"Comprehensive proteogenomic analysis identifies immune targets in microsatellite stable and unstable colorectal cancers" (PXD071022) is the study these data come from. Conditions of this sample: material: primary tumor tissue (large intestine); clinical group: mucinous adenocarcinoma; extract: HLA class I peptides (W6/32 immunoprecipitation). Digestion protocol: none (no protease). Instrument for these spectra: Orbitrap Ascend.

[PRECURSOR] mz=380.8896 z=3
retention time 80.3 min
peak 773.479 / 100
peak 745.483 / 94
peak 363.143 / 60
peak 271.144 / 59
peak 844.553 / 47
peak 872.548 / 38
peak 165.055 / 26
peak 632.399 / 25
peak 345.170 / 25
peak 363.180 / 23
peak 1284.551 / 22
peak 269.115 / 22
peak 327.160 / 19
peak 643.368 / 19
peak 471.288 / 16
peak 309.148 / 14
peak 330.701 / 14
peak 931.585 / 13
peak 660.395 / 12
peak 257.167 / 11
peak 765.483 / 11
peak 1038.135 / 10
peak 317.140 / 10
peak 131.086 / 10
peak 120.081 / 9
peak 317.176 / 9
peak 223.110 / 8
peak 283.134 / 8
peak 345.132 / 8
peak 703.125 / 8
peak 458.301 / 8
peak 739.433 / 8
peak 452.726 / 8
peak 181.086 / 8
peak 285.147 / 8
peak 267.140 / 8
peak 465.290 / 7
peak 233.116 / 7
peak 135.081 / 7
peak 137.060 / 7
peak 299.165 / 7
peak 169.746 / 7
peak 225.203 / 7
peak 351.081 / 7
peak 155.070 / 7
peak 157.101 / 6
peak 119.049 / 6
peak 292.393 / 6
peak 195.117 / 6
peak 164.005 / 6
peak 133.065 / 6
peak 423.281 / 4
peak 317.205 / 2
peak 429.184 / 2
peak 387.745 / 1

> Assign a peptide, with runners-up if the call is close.
RRLSFLVSY
Match probability: 0.99

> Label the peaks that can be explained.
mz,ion
120.081,imm(F)
257.167,b4++
269.115,y2
330.701,b5++
471.288,b8-H2O++
632.399,a5
643.368,b5-NH3
660.395,b5
745.483,a6
773.479,b6
844.553,a7
872.548,b7